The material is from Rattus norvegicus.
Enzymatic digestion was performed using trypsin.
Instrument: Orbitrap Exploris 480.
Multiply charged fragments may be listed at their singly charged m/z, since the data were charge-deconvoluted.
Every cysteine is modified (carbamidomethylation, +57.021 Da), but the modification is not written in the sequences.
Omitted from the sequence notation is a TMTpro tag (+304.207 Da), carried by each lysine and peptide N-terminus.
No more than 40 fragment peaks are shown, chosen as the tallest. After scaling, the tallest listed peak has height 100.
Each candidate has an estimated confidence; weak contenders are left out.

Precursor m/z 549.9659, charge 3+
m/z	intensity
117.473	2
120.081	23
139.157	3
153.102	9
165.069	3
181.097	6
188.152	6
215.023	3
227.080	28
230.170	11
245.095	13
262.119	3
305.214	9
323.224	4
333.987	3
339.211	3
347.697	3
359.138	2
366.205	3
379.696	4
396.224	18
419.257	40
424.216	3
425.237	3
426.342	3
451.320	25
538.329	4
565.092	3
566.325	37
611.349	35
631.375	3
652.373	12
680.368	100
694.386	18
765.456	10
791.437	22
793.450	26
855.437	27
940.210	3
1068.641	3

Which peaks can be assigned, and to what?
Imm-F: 120.081
int(PM[+15.9949]): 245.095
int(FN): 262.119
whole tag: 305.214
y3-CH4SO²⁺: 347.697
y3²⁺: 379.696
b1: 419.257
y1: 451.320
a2: 538.329
b2: 566.325
y2: 611.349
a3: 652.373
b3: 680.368
y3-CH4SO: 694.386
a4: 765.456
y4-CH4SO: 791.437
b4: 793.450
y4: 855.437

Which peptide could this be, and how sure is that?
NFNLPM[+15.9949]CK
Confidence: very strong, 99%
Next best: none in contention

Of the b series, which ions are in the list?
b1, b2, b3 and b4.

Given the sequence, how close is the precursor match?
Theory gives m/z 549.9663; the error is then -0.7 ppm.